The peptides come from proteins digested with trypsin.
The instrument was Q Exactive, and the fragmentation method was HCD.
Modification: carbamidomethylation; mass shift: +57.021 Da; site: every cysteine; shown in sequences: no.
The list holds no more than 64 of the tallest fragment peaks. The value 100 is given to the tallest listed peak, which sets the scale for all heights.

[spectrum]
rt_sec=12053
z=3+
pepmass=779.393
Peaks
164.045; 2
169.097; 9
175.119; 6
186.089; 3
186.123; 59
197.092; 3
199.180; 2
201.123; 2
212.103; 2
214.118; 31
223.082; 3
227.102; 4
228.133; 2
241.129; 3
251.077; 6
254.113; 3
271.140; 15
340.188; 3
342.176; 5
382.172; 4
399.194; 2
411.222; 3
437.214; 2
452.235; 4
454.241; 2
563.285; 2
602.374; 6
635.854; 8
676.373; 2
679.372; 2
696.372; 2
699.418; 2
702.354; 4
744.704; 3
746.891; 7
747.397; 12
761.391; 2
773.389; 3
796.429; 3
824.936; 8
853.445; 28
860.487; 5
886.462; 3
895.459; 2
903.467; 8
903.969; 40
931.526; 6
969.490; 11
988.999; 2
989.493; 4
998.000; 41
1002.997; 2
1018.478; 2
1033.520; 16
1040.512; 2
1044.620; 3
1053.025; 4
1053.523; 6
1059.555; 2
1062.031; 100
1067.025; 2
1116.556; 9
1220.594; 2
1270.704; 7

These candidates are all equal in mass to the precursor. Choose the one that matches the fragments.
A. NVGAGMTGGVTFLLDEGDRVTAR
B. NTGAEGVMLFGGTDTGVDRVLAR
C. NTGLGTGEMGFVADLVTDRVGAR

The answer is A. The counts of b and y ions that match are 18 for A, 2 for B and 1 for C.

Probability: 0.99
Peak identities:
y1 175.119
y5 602.374
y8 903.467
y8++ 452.235
y12++ 696.372
y13++ 746.891
y14++ 796.429
y15++ 824.936
y16++ 853.445
y17++ 903.969
y18++ 969.490
y19++ 998.000
y20++ 1033.520
y21++ 1062.031
b2 214.118
b3 271.140
b4 342.176
b5 399.194
y17-NH3++ 895.459
y19-H2O++ 988.999
y19-NH3++ 989.493
y21-H2O++ 1053.025
y21-NH3++ 1053.523
b2-NH3 197.092
b3-NH3 254.113
b5-NH3 382.172
a2 186.123
precursor-H2O+++ 773.389
internal GAG 186.089
internal VT 201.123
internal VGA 228.133